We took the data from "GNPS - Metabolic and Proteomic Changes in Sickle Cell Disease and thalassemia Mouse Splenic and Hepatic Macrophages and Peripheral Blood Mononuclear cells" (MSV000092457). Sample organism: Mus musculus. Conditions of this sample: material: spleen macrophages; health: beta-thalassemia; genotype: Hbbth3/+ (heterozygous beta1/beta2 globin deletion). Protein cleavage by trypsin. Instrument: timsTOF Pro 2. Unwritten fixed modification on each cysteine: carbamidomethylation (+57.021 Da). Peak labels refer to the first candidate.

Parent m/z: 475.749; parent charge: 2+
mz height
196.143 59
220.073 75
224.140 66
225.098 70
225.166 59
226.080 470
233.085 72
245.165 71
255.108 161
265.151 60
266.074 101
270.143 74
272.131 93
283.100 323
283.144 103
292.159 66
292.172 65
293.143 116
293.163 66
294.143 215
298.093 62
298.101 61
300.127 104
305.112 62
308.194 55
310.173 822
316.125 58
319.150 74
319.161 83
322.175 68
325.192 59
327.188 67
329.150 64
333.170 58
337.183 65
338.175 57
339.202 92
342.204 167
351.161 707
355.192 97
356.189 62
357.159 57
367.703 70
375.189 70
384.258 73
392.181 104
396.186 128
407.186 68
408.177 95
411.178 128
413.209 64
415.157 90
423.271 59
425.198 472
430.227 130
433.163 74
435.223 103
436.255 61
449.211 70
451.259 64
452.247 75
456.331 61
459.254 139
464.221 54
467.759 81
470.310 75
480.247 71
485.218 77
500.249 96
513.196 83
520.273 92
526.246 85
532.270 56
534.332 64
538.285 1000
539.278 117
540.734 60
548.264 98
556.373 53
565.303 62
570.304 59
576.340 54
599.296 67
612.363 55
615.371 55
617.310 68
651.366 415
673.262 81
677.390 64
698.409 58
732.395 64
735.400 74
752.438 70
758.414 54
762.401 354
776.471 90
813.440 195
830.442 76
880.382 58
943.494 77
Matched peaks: a3 (272.131), b3-NH3 (283.100), y2-NH3 (293.143), b3 (300.127), y2 (310.173), internal-NQL (356.189), b4-NH3 (396.186), y3-H2O (407.186), y3-NH3 (408.177), b4 (413.209), y3 (425.198), y4-H2O (520.273), y4 (538.285), y5 (651.366), y6-NH3 (762.401)
Peptide matches:
1. GNQLIDYK, probability 0.99
Modifications: none | Elemental formula: C42H67N11O14 | Monoisotopic mass: 949.4869 Da | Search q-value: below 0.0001 | Protein match: Neutrophil cytosol factor 2 (Ncf2, O70145) | Observed mass: 949.483 Da | Stretches of unproven order: G1-Q3, Y7-K8